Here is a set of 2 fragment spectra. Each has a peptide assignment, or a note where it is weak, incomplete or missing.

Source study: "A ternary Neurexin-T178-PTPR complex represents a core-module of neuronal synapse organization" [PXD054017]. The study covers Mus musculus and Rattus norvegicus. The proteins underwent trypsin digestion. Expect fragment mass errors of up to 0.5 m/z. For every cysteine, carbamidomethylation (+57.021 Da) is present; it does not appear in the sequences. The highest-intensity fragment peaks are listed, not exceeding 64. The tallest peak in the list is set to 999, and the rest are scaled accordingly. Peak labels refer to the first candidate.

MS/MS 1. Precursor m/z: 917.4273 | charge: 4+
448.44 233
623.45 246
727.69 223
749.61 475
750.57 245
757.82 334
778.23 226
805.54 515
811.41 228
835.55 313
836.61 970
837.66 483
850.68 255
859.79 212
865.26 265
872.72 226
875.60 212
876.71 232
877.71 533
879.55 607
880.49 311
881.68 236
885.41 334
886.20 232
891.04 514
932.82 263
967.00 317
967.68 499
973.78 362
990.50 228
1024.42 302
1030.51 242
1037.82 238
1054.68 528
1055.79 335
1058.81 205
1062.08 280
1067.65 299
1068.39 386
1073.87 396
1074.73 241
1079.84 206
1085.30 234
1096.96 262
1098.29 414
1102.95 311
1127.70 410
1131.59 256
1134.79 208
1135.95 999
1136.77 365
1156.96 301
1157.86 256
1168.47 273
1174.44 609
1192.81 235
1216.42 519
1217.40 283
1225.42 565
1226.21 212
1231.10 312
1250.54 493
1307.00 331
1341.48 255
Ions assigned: 448.44 (y4); 749.61 (y7 +STL); 836.61 (y8 +S); 967.68 (y9 +M); 1054.68 (y10 +S); 990.50 (y18²⁺); 1131.59 (b21²⁺); 1307.00 (b24²⁺ +STY); 973.78 (b27³⁺ +SMS); 750.57 (y7 M+1); 837.66 (y8 M+1); 1055.79 (y10 M+1)
Best candidate: IDGSEQRDGVLDSVTDQ[+0.9840]DSKDSTYSMSSTLSLTK, tentative / IDGSEQ[+0.9840]RDGVLDSVTDQDSKDSTYSMSSTLSLTK, doubtful
The fragments leave the site open.
Observed mass: 3665.680 Da

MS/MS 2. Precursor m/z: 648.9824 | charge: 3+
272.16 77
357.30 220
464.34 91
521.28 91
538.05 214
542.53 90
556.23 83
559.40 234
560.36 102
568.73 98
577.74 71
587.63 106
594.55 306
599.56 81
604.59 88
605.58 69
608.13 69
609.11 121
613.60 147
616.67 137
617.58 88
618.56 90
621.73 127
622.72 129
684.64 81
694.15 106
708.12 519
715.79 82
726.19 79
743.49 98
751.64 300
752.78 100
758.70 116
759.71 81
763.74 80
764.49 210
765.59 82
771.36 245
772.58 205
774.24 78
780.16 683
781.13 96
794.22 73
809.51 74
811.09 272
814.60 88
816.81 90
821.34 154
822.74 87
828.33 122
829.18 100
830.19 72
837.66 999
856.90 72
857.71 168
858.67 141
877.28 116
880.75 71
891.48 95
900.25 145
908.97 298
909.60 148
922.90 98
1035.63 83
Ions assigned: -
Best candidate: unknown
Observed mass: 1943.925 Da